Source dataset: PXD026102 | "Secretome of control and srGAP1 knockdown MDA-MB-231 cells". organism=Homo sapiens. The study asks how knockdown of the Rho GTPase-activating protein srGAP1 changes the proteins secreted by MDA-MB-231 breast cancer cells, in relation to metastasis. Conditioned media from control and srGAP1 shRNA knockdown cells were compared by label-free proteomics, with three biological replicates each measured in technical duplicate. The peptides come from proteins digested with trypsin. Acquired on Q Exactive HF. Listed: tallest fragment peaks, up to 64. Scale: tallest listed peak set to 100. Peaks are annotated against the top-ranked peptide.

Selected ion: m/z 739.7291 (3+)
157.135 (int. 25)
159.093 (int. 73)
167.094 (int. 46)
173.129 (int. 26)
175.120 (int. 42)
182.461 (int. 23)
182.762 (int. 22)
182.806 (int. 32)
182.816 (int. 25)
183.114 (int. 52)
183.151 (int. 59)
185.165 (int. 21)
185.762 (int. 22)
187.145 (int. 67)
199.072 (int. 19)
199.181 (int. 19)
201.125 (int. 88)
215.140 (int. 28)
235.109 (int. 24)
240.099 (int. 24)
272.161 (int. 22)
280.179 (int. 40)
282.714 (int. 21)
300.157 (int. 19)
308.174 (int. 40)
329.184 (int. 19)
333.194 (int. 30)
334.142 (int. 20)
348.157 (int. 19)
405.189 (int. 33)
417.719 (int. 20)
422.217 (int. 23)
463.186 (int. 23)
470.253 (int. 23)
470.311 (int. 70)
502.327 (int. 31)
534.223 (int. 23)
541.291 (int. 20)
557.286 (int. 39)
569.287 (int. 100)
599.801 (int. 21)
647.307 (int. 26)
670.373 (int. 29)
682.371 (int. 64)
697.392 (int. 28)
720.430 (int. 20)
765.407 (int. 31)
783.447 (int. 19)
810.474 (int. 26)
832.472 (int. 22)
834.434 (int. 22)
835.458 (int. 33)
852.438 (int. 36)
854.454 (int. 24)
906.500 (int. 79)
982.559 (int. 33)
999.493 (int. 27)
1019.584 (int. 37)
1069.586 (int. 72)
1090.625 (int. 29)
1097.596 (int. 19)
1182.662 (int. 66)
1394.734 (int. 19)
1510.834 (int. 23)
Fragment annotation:
y3++	187.145
y4	502.327
y6	720.430
y7	835.458
y8	906.500
y9	1019.584
y10	1090.625
b2	308.174
b3	422.217
b4	569.287
b5	682.371
b8	999.493
b10++	599.801
b3-NH3	405.189
b6-H2O	765.407
b7-H2O	852.438
a1	167.094
a2	280.179
a4	541.291
int. LAD	300.157
int. ADF	334.142
int. FAE	348.157
int. DFAE	463.186
Potential peptides: {"H[Carbamidomethyl]LNFLTSEQALADFAELIK": "45%", "[Carbamidomethyl]-HLNFLTSEQALADFAELIK": "30%", "anything else": "25%"}
Positional isomers that this scan does not fully resolve.